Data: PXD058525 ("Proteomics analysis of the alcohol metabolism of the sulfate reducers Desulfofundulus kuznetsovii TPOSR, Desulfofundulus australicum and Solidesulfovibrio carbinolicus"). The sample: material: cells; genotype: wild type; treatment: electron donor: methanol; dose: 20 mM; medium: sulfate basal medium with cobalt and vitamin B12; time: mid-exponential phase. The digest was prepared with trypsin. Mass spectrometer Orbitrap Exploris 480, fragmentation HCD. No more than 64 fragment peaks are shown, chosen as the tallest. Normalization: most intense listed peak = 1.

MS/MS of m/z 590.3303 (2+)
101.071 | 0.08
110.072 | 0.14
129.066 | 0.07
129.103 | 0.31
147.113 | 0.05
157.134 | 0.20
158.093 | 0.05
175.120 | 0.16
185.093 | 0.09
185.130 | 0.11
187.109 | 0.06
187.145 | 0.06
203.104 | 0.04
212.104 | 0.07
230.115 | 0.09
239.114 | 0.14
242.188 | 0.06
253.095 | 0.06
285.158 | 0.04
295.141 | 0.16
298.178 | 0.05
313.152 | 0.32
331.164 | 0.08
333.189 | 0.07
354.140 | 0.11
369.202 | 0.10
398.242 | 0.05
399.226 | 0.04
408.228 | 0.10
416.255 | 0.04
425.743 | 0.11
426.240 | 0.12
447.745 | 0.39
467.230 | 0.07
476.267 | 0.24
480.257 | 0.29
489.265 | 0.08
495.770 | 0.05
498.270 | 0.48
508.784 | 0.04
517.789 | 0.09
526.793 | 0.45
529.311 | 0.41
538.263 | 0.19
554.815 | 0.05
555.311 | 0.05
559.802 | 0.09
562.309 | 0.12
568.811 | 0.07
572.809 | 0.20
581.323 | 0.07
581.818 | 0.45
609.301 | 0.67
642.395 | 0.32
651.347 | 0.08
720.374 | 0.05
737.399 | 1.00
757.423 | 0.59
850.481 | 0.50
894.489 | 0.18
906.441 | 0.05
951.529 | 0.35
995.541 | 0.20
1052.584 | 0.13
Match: AITHDLPGVTR
Match confidence: 0.99
Modifications: none | Molecular formula: C51H86N16O16 | Precursor mass error: +4.5 ppm | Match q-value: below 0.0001 | From protein: GTPase Der (der, A0A4P6HIC9) | Residues: 28-38 | Neutral mass: 1178.646 Da
Assignments:
ion	m/z
y1	175.120
y5	529.311
y6	642.395
y7	757.423
y8	894.489
y8(2+)	447.745
y9	995.541
y9(2+)	498.270
y10(2+)	554.815
b2	185.130
b5	538.263
b6	651.347
y1-NH3	158.093
y9-H2O(2+)	489.265
a2	157.134
prec-H2O(2+)	581.323
prec-NH3(2+)	581.818
int THD	354.140
int ITHD	467.230
H immonium	110.072
y10(2+)+i	555.311
Likely co-fragmented peptide: GATTLKEFASR/2 at m/z 590.82, with b2 129.066, b3 230.115, b4 331.164, y3 333.189, y4 480.257, y5 609.301, y6 737.399, y7 850.481, y8 951.529, y9 1052.584